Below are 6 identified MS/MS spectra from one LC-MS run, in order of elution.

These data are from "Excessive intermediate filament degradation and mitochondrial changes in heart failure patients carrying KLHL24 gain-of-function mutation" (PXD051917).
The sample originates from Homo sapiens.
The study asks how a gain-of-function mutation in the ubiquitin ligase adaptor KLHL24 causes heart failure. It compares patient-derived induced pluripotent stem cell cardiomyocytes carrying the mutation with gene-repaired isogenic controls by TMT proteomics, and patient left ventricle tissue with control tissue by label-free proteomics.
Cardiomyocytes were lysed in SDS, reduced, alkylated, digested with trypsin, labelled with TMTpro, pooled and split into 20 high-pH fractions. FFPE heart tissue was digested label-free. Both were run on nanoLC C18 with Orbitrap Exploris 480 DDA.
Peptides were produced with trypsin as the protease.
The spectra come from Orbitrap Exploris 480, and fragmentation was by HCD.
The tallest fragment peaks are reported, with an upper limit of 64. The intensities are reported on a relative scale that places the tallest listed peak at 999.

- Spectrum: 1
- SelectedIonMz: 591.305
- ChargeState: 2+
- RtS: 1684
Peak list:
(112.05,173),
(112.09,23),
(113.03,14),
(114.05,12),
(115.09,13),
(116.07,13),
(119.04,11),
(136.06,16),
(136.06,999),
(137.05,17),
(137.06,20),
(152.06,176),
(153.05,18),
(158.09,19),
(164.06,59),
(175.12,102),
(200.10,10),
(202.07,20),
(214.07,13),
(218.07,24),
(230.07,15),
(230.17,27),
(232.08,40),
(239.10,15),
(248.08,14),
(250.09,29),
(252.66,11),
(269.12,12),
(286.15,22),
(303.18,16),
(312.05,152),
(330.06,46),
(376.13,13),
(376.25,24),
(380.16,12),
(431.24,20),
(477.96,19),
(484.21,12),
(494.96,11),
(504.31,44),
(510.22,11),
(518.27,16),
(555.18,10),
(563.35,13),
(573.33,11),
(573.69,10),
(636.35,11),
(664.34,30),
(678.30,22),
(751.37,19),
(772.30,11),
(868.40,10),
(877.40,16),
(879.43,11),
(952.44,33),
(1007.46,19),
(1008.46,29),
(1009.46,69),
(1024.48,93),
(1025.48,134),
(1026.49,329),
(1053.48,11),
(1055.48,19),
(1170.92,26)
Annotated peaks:
| m/z | ion |
|---|---|
| 175.12 | y1 |
| 303.18 | y2 |
| 431.24 | y3 |
| 518.27 | y4 |
| 678.30 | y5 |
| 376.25 | b1 |
| 504.31 | b2 |
| 664.34 | b3 |
| 751.37 | b4 |
| 879.43 | b5 |
| 158.09 | y1-NH3 |
| 286.15 | y2-NH3 |
| 636.35 | a3 |
| 112.09 | R-NH3 immonium |
Assignment: (+304.21)-AQC(+57.02)SQQR
Estimated confidence: 0.90

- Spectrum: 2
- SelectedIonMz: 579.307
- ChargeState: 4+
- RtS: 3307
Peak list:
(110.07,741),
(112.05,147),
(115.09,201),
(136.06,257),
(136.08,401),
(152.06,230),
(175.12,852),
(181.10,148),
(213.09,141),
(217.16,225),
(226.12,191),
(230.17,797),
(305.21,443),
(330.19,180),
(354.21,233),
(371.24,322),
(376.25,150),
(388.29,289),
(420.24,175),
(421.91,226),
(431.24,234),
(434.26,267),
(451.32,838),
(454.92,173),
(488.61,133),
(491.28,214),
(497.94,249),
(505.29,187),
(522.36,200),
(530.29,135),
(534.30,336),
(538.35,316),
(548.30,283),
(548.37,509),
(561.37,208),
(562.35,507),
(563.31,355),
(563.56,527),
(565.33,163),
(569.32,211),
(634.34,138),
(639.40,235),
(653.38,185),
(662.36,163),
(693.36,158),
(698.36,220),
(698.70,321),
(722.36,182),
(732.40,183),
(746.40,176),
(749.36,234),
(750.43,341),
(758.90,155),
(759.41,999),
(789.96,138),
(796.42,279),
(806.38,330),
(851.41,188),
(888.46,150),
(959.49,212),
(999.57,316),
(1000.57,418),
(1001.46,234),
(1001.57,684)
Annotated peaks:
| m/z | ion |
|---|---|
| 175.12 | y1 |
| 371.24 | y3 |
| 534.30 | y4 |
| 662.36 | y5 |
| 759.41 | y6 |
| 888.46 | y7 |
| 959.49 | y8 |
| 796.42 | y13++ |
| 354.21 | y3-NH3 |
| 563.31 | parent-CH4SO++++ |
| 110.07 | H immonium |
| 136.08 | Y immonium |
| 305.21 | cleaved tag |
| 563.56 | parent-CH4SO++++ isotope |
Assignment: (+304.21)-RM(+15.99)DERPIHAEPQYPVR
Estimated confidence: 0.99

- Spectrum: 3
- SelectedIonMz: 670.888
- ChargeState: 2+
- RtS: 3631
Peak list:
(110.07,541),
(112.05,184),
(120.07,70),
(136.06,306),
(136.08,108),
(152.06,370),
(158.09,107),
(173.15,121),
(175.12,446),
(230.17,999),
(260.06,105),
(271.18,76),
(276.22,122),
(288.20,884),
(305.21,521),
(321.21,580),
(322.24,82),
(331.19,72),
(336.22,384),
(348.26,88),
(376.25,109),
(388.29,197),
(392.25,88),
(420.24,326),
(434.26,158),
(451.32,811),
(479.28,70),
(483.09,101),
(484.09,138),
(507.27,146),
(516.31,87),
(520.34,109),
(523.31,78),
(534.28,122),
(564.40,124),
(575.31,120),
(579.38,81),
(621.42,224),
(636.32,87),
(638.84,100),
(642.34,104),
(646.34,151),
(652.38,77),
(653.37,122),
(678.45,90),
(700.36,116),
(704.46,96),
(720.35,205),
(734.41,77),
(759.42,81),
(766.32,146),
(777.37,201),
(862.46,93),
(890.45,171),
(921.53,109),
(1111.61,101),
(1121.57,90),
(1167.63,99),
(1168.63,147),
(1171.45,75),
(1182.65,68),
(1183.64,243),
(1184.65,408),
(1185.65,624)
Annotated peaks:
| m/z | ion |
|---|---|
| 451.32 | y1 |
| 564.40 | y2 |
| 621.42 | y3 |
| 921.53 | y6 |
| 420.24 | b1 |
| 534.28 | b2 |
| 720.35 | b4 |
| 777.37 | b5 |
| 890.45 | b6 |
| 392.25 | a1 |
| 862.46 | a6 |
| 305.21 | cleaved tag |
Assignment: (+304.21)-DNGEGIK(+304.21)
Estimated confidence: 0.99

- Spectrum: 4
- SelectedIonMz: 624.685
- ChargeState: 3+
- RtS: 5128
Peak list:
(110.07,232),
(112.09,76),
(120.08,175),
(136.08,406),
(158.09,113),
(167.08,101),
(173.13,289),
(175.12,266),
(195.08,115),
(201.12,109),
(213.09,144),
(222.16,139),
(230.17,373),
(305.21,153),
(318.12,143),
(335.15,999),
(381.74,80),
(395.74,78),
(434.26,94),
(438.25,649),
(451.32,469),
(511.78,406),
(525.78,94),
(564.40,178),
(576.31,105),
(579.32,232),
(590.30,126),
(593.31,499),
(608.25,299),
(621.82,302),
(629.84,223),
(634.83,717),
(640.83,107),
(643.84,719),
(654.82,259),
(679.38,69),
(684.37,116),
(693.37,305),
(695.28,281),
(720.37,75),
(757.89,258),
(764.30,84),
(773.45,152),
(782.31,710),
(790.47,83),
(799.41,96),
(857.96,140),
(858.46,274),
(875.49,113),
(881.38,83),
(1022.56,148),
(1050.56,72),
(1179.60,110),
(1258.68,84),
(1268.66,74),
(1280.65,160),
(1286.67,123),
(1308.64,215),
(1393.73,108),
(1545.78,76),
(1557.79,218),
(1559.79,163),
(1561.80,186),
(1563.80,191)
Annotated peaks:
| m/z | ion |
|---|---|
| 451.32 | y1 |
| 564.40 | y2 |
| 790.47 | b4 |
| 395.74 | b4++ |
| 1050.56 | b6 |
| 525.78 | b6++ |
| 1179.60 | b7 |
| 590.30 | b7++ |
| 1308.64 | b8 |
| 654.82 | b8++ |
| 1280.65 | y8-H2O |
| 640.83 | y8-H2O++ |
| 1393.73 | y9-H2O |
| 773.45 | b4-NH3 |
| 112.09 | R-NH3 immonium |
| 305.21 | cleaved tag |
Assignment: (+304.21)-RISEMEEELK(+304.21)
Estimated confidence: 0.99
Probably mixed in: (+304.21)-ARVEDFYTVETVSSGTDC(+57.02)R/4 at m/z 624.80, with y1 175.12, y2 335.15, y5 608.25, y6 695.28, y7 782.31, b5 875.49, y8 881.38, b6 1022.56, b8 1286.67

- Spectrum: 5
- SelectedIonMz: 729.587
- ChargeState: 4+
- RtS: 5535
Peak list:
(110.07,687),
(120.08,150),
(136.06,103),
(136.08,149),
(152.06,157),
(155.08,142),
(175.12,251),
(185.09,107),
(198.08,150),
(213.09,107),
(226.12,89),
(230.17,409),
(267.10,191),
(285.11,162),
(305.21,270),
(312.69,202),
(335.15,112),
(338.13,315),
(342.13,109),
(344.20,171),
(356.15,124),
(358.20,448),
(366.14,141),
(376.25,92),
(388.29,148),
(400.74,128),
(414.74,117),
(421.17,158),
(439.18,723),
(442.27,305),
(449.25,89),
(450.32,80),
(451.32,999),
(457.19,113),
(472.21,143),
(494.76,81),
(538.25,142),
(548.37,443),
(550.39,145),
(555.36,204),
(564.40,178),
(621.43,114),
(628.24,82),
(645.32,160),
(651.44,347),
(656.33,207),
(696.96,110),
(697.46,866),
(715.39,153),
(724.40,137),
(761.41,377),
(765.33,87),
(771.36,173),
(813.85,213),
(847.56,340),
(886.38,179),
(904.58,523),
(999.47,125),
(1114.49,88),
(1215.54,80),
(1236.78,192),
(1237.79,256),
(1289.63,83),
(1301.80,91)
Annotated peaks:
| m/z | ion |
|---|---|
| 175.12 | y1 |
| 335.15 | y2 |
| 472.21 | y3 |
| 656.33 | y5 |
| 771.36 | y6 |
| 886.38 | y7 |
| 999.47 | y8 |
| 1114.49 | y9 |
| 1215.54 | y10 |
| 765.33 | y13++ |
| 813.85 | y14++ |
| 442.27 | b1 |
| 555.36 | b2 |
| 715.39 | b3 |
| 358.20 | b3++ |
| 414.74 | b4++ |
| 494.76 | b5++ |
| 1289.63 | b8 |
| 645.32 | b8++ |
| 628.24 | internal PPGC(+57.02)TD |
| 110.07 | H immonium |
| 305.21 | cleaved tag |
Assignment: (+304.21)-HLC(+57.02)IC(+57.02)SVDPPGC(+57.02)TDIDDALHC(+57.02)R
Estimated confidence: 0.99

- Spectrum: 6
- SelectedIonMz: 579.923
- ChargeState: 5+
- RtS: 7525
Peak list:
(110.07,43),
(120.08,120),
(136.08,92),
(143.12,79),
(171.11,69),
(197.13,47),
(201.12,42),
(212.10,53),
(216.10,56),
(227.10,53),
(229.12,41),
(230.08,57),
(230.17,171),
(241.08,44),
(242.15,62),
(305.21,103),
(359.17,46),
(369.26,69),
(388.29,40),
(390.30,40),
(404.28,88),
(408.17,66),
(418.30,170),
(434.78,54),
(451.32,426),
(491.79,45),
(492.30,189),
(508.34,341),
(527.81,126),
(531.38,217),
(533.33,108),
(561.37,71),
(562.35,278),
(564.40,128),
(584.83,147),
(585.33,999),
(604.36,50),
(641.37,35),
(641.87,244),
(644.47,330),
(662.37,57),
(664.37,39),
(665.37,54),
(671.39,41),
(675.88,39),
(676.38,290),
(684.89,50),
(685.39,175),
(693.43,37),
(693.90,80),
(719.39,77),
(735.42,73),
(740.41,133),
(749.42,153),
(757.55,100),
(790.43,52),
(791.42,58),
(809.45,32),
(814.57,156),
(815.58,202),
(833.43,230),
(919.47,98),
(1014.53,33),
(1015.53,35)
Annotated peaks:
| m/z | ion |
|---|---|
| 451.32 | y1 |
| 564.40 | y2 |
| 404.28 | b1 |
| 533.33 | b2 |
| 662.37 | b3 |
| 790.43 | b4 |
| 919.47 | b5 |
| 120.08 | F immonium |
| 305.21 | cleaved tag |
Assignment: (+304.21)-VEEQEPELTSTPNFVVEVIK(+304.21)
Estimated confidence: 0.90